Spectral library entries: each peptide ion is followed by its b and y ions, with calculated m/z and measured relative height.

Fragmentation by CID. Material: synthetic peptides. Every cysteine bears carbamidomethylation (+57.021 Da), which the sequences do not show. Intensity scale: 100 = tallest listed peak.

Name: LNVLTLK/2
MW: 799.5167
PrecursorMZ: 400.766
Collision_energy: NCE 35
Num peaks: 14
147.113 4 y1
228.134 50 b2
237.668 1 y4++
260.197 5 y2
287.202 1 y5++
327.203 18 b3
344.224 1 y6++
361.245 27 y3
440.287 3 b4
474.329 43 y4
541.334 1 b5
573.397 100 y5
654.419 1 b6
687.440 25 y6

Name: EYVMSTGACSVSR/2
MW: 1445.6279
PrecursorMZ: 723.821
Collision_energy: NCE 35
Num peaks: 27
262.151 14 y2
293.113 14 b2
340.163 1 y6++
361.219 6 y3
392.182 25 b3
419.198 1 y8++
448.251 28 y4
523.222 14 b4
528.234 14 y10++
577.768 25 y11++
608.282 40 y5
610.254 10 b5
659.300 4 y12++
679.319 24 y6
711.302 11 b6
736.341 83 y7
768.323 5 b7
837.388 54 y8
839.360 9 b8
924.420 100 y9
999.391 8 b9
1055.461 76 y10
1086.423 3 b10
1154.529 19 y11
1185.491 9 b11
1272.524 6 b12
1317.593 1 y12

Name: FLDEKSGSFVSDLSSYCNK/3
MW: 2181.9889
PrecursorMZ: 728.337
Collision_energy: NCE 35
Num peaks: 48
211.097 1 y3++
261.156 8 y2
261.160 8 b2
317.166 1 b5++
376.187 5 b3
379.661 1 y6++
389.193 2 b7++
421.186 16 y3
432.709 1 b8++
436.203 3 y7++
505.229 5 b4
506.243 6 b9++
537.232 9 y9++
555.777 14 b10++
584.250 49 y4
586.766 5 y10++
599.293 18 b11++
633.324 18 b5
656.806 37 b12++
660.300 4 y11++
671.282 60 y5
713.348 83 b13++
720.356 1 b6
732.327 2 y13++
756.864 37 b14++
758.314 100 y6
775.843 4 y14++
777.378 4 b7
800.380 21 b15++
839.891 4 y15++
864.410 11 b8
871.398 19 y7
881.912 9 b16++
904.412 6 y16++
961.925 52 y17++
961.927 52 b17++
986.425 16 y8
1011.478 14 b9
1018.467 12 y18++
1018.949 12 b18++
1073.457 27 y9
1110.547 13 b10
1172.525 2 y10
1197.579 4 b11
1312.606 4 b12
1425.690 2 b13
1463.647 1 y13
1512.722 1 b14

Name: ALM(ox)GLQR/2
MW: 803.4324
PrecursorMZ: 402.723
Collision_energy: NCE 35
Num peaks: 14
175.119 8 y1
185.128 22 b2
237.145 1 y4++
303.178 14 y2
310.663 73 y5++
332.164 18 b3
367.205 20 y6++
389.185 4 b4
416.262 6 y3
473.283 86 y4
502.269 8 b5
620.318 100 y5
630.328 7 b6
733.403 1 y6

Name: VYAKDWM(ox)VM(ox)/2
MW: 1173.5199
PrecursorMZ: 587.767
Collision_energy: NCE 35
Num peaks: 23
166.053 3 y1
231.639 1 b4++
263.139 29 b2
265.122 23 y2
289.153 1 b5++
334.176 10 b3
382.192 1 b6++
412.157 14 y3
421.183 1 y6++
455.710 4 b7++
456.701 2 y7++
462.271 6 b4
505.244 5 b8++
538.233 16 y8++
577.298 9 b5
598.236 6 y4
713.263 11 y5
763.377 13 b6
841.358 21 y6
910.413 37 b7
912.395 100 y7
1009.481 43 b8
1075.459 6 y8